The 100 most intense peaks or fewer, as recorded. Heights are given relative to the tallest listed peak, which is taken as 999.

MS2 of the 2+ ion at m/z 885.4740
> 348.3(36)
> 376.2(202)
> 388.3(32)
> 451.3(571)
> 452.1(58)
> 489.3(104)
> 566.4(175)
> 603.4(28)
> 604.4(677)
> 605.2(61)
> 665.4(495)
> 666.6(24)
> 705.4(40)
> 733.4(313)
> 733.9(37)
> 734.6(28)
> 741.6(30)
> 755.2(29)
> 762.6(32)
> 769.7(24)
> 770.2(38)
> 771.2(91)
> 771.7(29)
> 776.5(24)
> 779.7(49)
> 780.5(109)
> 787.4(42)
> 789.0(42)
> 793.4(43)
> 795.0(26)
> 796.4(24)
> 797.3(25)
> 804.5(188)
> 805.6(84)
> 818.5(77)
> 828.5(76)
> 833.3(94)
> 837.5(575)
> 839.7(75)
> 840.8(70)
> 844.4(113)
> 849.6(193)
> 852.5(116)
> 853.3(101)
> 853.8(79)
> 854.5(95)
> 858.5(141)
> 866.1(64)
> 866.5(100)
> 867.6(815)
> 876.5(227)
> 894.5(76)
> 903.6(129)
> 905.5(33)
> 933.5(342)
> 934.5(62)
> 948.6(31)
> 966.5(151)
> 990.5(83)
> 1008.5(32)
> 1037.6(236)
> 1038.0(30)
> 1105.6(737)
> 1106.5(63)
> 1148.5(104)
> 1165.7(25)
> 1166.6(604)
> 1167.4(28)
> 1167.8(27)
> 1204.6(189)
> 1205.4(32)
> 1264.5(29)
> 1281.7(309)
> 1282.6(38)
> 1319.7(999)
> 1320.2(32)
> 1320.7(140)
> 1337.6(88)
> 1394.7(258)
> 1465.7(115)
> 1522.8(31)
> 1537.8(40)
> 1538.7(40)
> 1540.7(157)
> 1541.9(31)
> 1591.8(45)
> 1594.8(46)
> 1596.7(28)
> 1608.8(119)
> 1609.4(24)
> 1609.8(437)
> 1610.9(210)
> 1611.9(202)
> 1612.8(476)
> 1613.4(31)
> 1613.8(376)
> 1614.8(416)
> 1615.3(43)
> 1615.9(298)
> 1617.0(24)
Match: (+304.21)-ALDEAEGDVDK(+304.21)
Confidence in the match: very strong
Formula: C63[13C]14H126N14[15N]4O28; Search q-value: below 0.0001; Organism: Streptomyces formicae
Peak annotations: 348.3 a1; 376.2 b1; 451.3 y1; 489.3 b2; 566.4 y2; 604.4 b3; 665.4 y3; 666.6 y3 13C; 705.4 a4; 733.4 b4; 776.5 a5; 780.5 y4; 804.5 b5; 805.6 b5 13C; 837.5 y5; 876.5 precursor-H2O++; 905.5 a6; 933.5 b6; 934.5 b6 13C; 948.6 y6-H2O; 966.5 y6; 990.5 b7; 1037.6 y7; 1105.6 b8; 1106.5 b8 13C; 1166.6 y8; 1167.4 y8 13C; 1204.6 b9; 1264.5 y9-NH3; 1281.7 y9; 1282.6 y9 13C; 1319.7 b10; 1394.7 y10

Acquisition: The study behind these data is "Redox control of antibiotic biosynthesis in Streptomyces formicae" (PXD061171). This one is from Streptomyces formicae. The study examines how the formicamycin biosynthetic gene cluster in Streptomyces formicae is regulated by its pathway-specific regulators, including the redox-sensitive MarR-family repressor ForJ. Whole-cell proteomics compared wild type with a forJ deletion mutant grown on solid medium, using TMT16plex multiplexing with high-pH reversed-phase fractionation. Recorded for this sample: material: whole-cell biomass; medium: SFM agar; time: 5 days growth. The proteins were cleaved with trypsin. Fragmentation by CID; spectra measured on Orbitrap Eclipse. Fragment m/z values are accurate only to about 0.5.